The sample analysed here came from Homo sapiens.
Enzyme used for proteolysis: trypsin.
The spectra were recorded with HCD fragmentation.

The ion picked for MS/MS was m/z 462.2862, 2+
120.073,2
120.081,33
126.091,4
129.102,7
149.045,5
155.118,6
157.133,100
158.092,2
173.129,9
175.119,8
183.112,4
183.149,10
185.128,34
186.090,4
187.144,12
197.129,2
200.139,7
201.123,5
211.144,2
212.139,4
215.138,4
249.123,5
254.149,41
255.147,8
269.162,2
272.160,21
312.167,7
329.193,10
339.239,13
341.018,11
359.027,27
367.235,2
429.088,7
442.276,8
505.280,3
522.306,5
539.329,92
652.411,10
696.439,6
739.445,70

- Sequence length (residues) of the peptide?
  Number of residues: 9.

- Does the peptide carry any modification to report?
  No reportable modification.

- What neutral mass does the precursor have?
  M = (m/z − 1.00728) × 2 = 922.558 Da.

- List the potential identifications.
  ALSLPLGPR
Reliability: 99%
Alternative assignments: n/a

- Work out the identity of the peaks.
  a_2 157.133 | y_1-NH3 158.092 | LS-CO internal 173.129 | y_1 175.119 | LS-H2O internal 183.112 | LP-CO internal 183.149 | b_2 185.128 | LS internal 201.123 | LP internal 211.144 | b_3-H2O 254.149 | y_2-NH3 255.147 | b_3 272.160 | y_3-NH3 312.167 | y_3 329.193 | b_4-H2O 367.235 | y_4 442.276 | y_5-NH3 522.306 | y_5 539.329 | y_7 739.445

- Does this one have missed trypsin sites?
  No missed sites.

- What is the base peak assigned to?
  Peak at m/z 157.133, assigned a_2: the first 2 residues (AL), charge 1+, minus CO.

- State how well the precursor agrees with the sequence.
  Calculated m/z: 462.2873; error: -2.3 ppm.

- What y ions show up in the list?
  y1, y3, y4, y5 and y7.